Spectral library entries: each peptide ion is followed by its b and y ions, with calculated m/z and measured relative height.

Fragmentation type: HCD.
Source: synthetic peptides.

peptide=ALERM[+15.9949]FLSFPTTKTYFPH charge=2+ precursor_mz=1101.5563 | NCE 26
156.0768 | 19 <y1>,
253.1295 | 100 <y2>,
400.1979 | 23 <y3>,
563.2612 | 9 <y4>,
664.3090 | 14 <y5>,
820.4293 | 5 <b14^2+>,
877.4600 | 12 <b7>,
893.4516 | 6 <y7>,
901.9609 | 11 <b15^2+>,
944.9744 | 8 <y15^2+>,
964.4921 | 8 <b8>,
975.4951 | 40 <b16^2+>,
1024.0215 | 9 <b17^2+>,
1091.5520 | 18 <y9>,
1111.5604 | 48 <b9>,
1238.6205 | 4 <y10>,
1309.6609 | 5 <b11>,
1325.6525 | 5 <y11>,
1410.7086 | 7 <b12>,
1538.8036 | 5 <b13>,
1949.9830 | 13 <b16>

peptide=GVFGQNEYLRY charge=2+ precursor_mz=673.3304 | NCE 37
157.0972 | 14 <b2>,
182.0812 | 5 <y1>,
304.1656 | 4 <b3>,
338.1823 | 31 <y2>,
361.1870 | 2 <b4>,
451.2664 | 36 <y3>,
614.3297 | 49 <y4>,
743.3723 | 29 <y5>,
857.4152 | 65 <y6>,
985.4738 | 21 <y7>,
1008.4785 | 6 <b9>,
1042.4952 | 100 <y8>,
1189.5636 | 36 <y9>

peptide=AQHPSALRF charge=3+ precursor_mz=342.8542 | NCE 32
166.0863 | 13 <y1>,
322.1874 | 10 <y2>,
337.1619 | 4 <b3>,
345.7003 | 7 <y6^2+>,
435.2714 | 10 <y3>,
506.3085 | 11 <y4>,
593.3406 | 39 <y5>,
690.3933 | 100 <y6>

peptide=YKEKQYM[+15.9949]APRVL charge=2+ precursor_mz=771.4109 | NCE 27
292.1656 | 71 <b2>,
387.2714 | 5 <y3>,
421.2082 | 76 <b3>,
484.3242 | 70 <y4>,
549.3031 | 41 <b4>,
555.3613 | 52 <y5>,
561.3104 | 54 <y9^2+>,
625.8317 | 95 <y10^2+>,
656.3293 | 29 <b10^2+>,
677.3617 | 35 <b5>,
689.8792 | 58 <y11^2+>,
702.3967 | 36 <y6>,
705.8635 | 29 <b11^2+>,
840.4250 | 16 <b6>,
865.4600 | 92 <y7>,
987.4604 | 15 <b7>,
993.5186 | 100 <y8>,
1058.4976 | 23 <b8>,
1121.6135 | 58 <y9>,
1250.6561 | 85 <y10>

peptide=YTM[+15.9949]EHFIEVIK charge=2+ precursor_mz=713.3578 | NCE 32
147.1128 | 100 <y1>,
260.1969 | 62 <y2>,
265.1183 | 21 <b2>,
359.2653 | 21 <y3>,
412.1537 | 6 <b3>,
413.1654 | 4 <b6^2+>,
443.2633 | 16 <y7^2+>,
469.7075 | 3 <b7^2+>,
488.3079 | 22 <y4>,
507.7846 | 4 <y8^2+>,
534.2288 | 21 <b8^2+>,
541.1963 | 6 <b4>,
581.3022 | 34 <y9^2+>,
583.7630 | 3 <b9^2+>,
601.3920 | 22 <y5>,
631.8261 | 39 <y10^2+>,
678.2552 | 18 <b5>,
748.4603 | 34 <y6>,
825.3236 | 25 <b6>,
885.5193 | 37 <y7>,
938.4077 | 19 <b7>,
1014.5618 | 20 <y8>,
1067.4503 | 58 <b8>,
1161.5973 | 9 <y9>,
1166.5187 | 45 <b9>,
1262.6449 | 2 <y10>,
1279.6028 | 9 <b10>

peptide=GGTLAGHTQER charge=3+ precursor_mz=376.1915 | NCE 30
115.0502 | 8 <b2>,
175.1190 | 48 <y1>,
216.0979 | 15 <b3>,
304.1616 | 6 <y2>,
335.6670 | 51 <y5^2+>,
364.1777 | 42 <y6^2+>,
399.6963 | 94 <y7^2+>,
432.2201 | 34 <y3>,
456.2383 | 26 <y8^2+>,
533.2678 | 100 <y4>,
670.3267 | 7 <y5>,
727.3482 | 24 <y6>,
798.3853 | 19 <y7>

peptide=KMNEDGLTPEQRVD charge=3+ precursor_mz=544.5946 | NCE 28
134.0448 | 3 <y1>,
233.1132 | 1 <y2>,
260.1427 | 1 <b2>,
309.6312 | 1 <b5^2+>,
323.6614 | 1 <y5^2+>,
338.1420 | 1 <b6^2+>,
372.1878 | 100 <y6^2+>,
374.1856 | 1 <b3>,
389.2143 | 2 <y3>,
394.6840 | 1 <b7^2+>,
422.7116 | 15 <y7^2+>,
445.2078 | 18 <b8^2+>,
503.2282 | 1 <b4>,
517.2729 | 12 <y4>,
618.2552 | 2 <b5>,
646.3155 | 9 <y5>,
675.2767 | 14 <b6>,
700.3354 | 1 <b12^2+>,
743.3682 | 59 <y6>,
749.8696 | 1 <b13^2+>,
788.3607 | 27 <b7>,
844.4159 | 3 <y7>,
889.4084 | 12 <b8>